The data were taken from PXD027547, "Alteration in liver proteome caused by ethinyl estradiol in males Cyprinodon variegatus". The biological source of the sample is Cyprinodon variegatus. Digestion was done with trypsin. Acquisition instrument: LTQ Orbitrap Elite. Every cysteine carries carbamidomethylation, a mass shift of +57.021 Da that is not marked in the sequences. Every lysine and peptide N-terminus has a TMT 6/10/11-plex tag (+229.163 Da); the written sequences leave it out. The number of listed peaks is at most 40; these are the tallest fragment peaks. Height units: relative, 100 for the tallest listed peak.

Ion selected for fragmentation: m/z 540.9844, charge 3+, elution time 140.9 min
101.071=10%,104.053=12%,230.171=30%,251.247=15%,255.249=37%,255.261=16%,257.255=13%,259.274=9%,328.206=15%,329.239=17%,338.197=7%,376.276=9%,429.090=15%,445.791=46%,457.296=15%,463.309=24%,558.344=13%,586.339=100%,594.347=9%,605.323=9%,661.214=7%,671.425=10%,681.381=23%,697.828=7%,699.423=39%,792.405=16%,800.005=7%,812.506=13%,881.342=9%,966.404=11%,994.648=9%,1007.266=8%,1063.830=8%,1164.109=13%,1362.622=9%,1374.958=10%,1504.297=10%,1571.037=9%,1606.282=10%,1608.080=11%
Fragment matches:
* 376.276 = y1
* 463.309 = y2
* 594.347 = y3
* 681.381 = y4
* 329.239 = b1
* 457.296 = b2
* 586.339 = b3
* 699.423 = b4
* 812.506 = b5
* 792.405 = y5-NH3
* 558.344 = a3
* 671.425 = a4
* 101.071 = Q immonium
* 104.053 = M immonium
* 230.171 = whole tag
Best match: VQEILQSMSK - almost certain
Modifications: only the fixed ones
Molecular formula: C65[13C]8H127N15[15N]2O21S
Bond coverage: 9 of 9
Observed mass: 1619.931 Da
Residues whose order the peaks leave open: none